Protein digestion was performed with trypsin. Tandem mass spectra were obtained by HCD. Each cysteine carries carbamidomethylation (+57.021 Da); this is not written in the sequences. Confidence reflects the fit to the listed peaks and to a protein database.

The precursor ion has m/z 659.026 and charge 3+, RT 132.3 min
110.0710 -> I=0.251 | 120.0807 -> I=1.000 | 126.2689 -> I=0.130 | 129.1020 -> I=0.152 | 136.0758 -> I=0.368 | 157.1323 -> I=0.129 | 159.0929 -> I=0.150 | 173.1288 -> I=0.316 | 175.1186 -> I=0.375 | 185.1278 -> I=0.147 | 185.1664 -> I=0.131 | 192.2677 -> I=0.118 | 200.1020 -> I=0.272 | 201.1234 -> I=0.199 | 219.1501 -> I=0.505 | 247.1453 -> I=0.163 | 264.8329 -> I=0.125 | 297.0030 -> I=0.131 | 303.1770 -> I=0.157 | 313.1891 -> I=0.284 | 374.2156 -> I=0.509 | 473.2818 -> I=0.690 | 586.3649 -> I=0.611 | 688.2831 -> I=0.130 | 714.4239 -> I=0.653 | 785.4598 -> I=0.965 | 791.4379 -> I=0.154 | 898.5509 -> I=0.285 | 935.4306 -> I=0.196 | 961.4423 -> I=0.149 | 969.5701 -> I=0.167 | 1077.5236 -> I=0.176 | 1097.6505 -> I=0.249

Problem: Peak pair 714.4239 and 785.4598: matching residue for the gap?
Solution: With a residue mass of 71.0371, alanine (A) matches the gap of 71.0359.

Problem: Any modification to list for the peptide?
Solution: No reportable modification.

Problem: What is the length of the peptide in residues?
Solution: 19 residues in total.

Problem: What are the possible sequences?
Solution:
1. VFSSSQELGAALAQLVAQR: 0.99

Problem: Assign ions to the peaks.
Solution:
175.1186 → y1 +R
303.1770 → y2 +Q
374.2156 → y3 +A
473.2818 → y4 +V
586.3649 → y5 +L
714.4239 → y6 +Q
785.4598 → y7 +A
898.5509 → y8 +L
969.5701 → y9 +A
1097.6505 → y11 +GA
247.1453 → b2 +VF
935.4306 → b9
1077.5236 → b11 +AA
219.1501 → a2
157.1323 → internal AL-28
185.1278 → internal AL
200.1020 → internal AQ
313.1891 → internal LAQ
120.0807 → imm. F

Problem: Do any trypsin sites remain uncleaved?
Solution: Zero missed sites.

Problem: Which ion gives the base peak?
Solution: mz=120.0807; ion=imm. F; description=the immonium ion of phenylalanine